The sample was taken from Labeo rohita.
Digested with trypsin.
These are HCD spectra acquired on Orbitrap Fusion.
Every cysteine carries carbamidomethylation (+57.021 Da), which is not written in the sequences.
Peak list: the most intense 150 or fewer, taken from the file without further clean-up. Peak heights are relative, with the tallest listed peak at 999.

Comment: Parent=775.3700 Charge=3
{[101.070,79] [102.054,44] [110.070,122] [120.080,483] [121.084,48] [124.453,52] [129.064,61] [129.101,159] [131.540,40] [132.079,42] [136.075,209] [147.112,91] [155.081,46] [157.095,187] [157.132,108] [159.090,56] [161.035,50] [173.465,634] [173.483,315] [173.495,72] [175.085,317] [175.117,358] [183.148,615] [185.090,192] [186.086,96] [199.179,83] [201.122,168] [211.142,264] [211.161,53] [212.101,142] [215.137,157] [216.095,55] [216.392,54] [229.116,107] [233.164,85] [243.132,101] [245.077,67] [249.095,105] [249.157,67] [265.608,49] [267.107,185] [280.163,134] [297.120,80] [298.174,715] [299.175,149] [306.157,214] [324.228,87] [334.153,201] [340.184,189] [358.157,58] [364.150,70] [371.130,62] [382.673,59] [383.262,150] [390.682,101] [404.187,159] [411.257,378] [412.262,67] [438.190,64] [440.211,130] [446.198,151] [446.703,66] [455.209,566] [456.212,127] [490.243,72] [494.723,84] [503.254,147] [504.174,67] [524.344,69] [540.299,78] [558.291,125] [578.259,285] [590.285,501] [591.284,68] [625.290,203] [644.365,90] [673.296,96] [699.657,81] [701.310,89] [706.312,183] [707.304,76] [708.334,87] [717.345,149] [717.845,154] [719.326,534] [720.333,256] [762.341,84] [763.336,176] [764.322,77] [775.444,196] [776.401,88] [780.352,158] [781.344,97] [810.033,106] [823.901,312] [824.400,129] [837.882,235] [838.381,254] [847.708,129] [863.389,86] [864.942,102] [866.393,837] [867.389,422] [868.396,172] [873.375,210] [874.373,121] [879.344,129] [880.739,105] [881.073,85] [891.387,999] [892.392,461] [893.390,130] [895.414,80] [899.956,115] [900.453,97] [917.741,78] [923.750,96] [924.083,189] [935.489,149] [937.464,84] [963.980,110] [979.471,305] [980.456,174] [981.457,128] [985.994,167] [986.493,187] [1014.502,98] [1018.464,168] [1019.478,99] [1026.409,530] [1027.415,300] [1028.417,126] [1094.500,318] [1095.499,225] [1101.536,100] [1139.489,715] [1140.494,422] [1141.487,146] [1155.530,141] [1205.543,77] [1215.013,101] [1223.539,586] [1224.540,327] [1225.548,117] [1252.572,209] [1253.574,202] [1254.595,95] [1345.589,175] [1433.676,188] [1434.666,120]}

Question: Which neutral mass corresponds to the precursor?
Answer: Taking the proton mass 1.00728 off the m/z and then multiplying by 3 gives 2323.088 Da.

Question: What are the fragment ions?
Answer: y1 +R 175.12, y3 +ND 404.19, y4 +V 503.25, y5 +S 590.29, y6 +E 719.33, y7 +F 866.39, y8 +L 979.47, y8(2+) 490.24, y9 +D 1094.50, y10 +E 1223.54, y12 +PI 1433.68, y12(2+) 717.35, b2 +EH 267.11, b5 +PDV 578.26, b6 +Q 706.31, b7 +G 763.34, b8 +Q 891.39, b8(2+) 446.20, b9(2+) +P 494.72, b10 +I 1101.54, b12 +ED 1345.59, b12(2+) 673.30, y6-H2O 701.31, y10-H2O 1205.54, y12-H2O(2+) 708.33, b2-H2O 249.10, b8-H2O 873.38, a1 102.05, a8 863.39, internal PIE 340.18, internal IED 358.16, internal FES 364.15, internal PDVQ 440.21, internal PIED 455.21, internal PDVQGQ 625.29, immonium Q 101.07, immonium H 110.07, immonium F 120.08, immonium F isotope 121.08, b8(2+) isotope 446.70, internal PIED isotope 456.21, y5 isotope 591.28, y12(2+) isotope 717.85, y6 isotope 720.33, y7 isotope 867.39, y7 2nd isotope 868.40, b8-H2O isotope 874.37, b8 isotope 892.39, b8 2nd isotope 893.39, y9 isotope 1095.50, y10 isotope 1224.54, y10 2nd isotope 1225.55

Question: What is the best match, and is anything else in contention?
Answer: {"EHPDVQGQPIEDLFESVNDR": "very likely, 90%"}